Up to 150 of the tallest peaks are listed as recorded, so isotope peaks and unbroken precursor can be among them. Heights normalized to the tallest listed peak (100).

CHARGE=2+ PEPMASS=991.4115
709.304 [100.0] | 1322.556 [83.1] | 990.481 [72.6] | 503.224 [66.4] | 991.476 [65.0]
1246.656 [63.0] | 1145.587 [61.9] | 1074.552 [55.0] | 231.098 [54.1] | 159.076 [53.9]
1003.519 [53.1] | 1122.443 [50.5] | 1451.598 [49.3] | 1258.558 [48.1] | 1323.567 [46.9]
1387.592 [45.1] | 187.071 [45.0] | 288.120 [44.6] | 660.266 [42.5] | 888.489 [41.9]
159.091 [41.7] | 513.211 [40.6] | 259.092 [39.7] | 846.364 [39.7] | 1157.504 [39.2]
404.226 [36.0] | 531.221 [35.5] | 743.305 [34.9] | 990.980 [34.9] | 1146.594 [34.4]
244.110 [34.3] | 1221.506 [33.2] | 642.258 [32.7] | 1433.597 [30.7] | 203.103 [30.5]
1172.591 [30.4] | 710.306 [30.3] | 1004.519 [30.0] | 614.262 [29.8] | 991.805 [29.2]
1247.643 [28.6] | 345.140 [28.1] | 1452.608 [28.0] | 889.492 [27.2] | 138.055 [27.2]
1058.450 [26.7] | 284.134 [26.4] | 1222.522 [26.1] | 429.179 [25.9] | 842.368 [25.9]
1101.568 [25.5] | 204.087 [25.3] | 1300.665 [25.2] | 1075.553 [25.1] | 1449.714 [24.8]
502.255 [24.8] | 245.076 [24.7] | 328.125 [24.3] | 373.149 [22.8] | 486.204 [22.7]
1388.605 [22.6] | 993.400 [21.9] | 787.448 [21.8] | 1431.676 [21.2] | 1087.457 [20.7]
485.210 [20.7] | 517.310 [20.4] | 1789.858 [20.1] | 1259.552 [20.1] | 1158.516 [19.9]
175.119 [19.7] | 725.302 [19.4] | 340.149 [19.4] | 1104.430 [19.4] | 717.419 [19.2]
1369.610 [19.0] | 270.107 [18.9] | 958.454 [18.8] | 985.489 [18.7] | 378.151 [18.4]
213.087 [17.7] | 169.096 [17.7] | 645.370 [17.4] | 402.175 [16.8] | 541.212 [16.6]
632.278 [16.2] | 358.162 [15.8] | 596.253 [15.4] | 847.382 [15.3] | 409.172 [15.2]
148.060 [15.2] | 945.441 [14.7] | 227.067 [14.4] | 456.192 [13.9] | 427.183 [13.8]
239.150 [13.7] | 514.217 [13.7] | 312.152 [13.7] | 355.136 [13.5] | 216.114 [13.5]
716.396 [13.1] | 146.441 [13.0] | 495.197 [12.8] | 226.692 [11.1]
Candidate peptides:
1) TGEGWETVEM[Oxidation]HPAYTEE [confident, 99%]
Chemical formula: C85H120N20O33S | Theoretical neutral mass: 1980.8047 Da | Backbone bonds with an ion: 13 of 16 | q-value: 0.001 | Species: Homo sapiens | Observed mass: 1980.808 Da
Assignments:
148.06: y1
159.08: b2
159.09: W immonium
259.09: y2-18
270.11: b3-18
288.12: b3
345.14: b4
373.15: int(EGW)
378.15: y3
503.22: a5
513.21: b5-18
514.22: b5-18 isotope
531.22: b5
541.21: y4
642.26: b6-18
660.27: b6
709.30: y6
710.31: y6 isotope
743.31: b7-18
842.37: b8-18
846.36: y7
993.40: y8
1104.43: y9-18
1122.44: y9
1157.50: y10-64
1158.52: y10-64 isotope
1221.51: y10
1258.56: y11-64
1259.55: y11-64 isotope
1322.56: y11
1323.57: y11 isotope
1387.59: y12-64
1388.61: y12-64 isotope
1433.60: y12-18
1451.60: y12
1452.61: y12 isotope

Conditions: Biological source: Homo sapiens. Sample conditions: material: EBV-transformed B cell line, HLA-DQ peptidome. These are peptides measured without any protease digest. Instrument = Q Exactive; fragmentation = HCD.